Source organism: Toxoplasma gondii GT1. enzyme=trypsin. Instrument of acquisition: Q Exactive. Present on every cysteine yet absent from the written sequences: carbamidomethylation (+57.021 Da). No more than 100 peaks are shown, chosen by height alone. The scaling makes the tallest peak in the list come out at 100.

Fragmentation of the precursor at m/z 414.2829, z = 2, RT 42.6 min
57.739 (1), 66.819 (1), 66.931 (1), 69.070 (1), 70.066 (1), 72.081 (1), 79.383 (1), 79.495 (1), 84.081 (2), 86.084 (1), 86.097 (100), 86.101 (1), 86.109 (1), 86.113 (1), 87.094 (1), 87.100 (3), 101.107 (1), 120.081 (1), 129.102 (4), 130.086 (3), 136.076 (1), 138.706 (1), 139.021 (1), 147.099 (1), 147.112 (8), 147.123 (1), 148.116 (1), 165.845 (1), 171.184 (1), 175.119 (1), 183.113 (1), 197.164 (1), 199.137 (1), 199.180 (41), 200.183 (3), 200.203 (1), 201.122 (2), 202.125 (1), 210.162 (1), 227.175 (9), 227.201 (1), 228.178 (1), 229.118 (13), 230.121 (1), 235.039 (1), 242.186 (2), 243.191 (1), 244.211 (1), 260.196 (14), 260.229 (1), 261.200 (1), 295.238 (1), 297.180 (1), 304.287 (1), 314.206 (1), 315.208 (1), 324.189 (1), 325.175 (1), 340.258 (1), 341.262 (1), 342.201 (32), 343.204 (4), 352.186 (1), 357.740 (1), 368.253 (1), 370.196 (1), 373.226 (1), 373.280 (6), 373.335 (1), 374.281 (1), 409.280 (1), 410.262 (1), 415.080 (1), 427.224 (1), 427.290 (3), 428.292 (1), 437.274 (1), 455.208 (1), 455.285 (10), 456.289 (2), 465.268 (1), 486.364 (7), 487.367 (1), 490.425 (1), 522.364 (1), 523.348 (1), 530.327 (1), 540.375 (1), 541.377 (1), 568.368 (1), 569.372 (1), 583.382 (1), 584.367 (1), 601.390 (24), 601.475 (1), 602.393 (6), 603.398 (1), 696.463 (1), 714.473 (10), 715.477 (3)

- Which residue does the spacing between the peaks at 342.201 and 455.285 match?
  The distance between the peaks is 113.084, which fits the residue mass of leucine or isoleucine (L/I), 113.084.

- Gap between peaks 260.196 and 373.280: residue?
  It works out to 113.084, which fits leucine or isoleucine (L/I) (residue mass 113.084).

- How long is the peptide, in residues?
  Its length is 7 residues.

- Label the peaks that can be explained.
  147.112 (y1), 260.196 (y2), 373.280 (y3), 486.364 (y4), 601.390 (y5), 714.473 (y6), 357.740 (y6^2+), 227.175 (b2), 342.201 (b3), 455.285 (b4), 568.368 (b5), 129.102 (y1-H2O), 130.086 (y1-NH3), 242.186 (y2-H2O), 583.382 (y5-H2O), 584.367 (y5-NH3), 696.463 (y6-H2O), 324.189 (b3-H2O), 437.274 (b4-H2O), 199.180 (a2), 314.206 (a3), 427.290 (a4), 540.375 (a5), 201.122 (LD-CO internal), 229.118 (LD internal), 340.258 (LLI internal), 84.081 (K-NH3 immonium), 86.097 (L/I immonium), 101.107 (K immonium), 148.116 (y1 isotope), 200.183 (a2 isotope), 202.125 (LD-CO internal isotope), 228.178 (b2 isotope), 230.121 (LD internal isotope), 243.191 (y2-H2O isotope), 261.200 (y2 isotope), 315.208 (a3 isotope), 341.262 (LLI internal isotope), 343.204 (b3 isotope), 374.281 (y3 isotope), 428.292 (a4 isotope), 456.289 (b4 isotope), 487.367 (y4 isotope), 541.377 (a5 isotope), 569.372 (b5 isotope), 602.393 (y5 isotope), 603.398 (y5 2nd isotope), 715.477 (y6 isotope)

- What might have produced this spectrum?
  LLDLLIK 98%

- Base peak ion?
  The ion L/I immonium gives the peak at m/z 86.097; it corresponds to the immonium ion of leucine or isoleucine.

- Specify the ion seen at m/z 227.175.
  You are looking at b2 at m/z 227.175, which corresponds to the first 2 residues (LL), charge 1+.

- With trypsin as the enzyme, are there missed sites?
  No, none.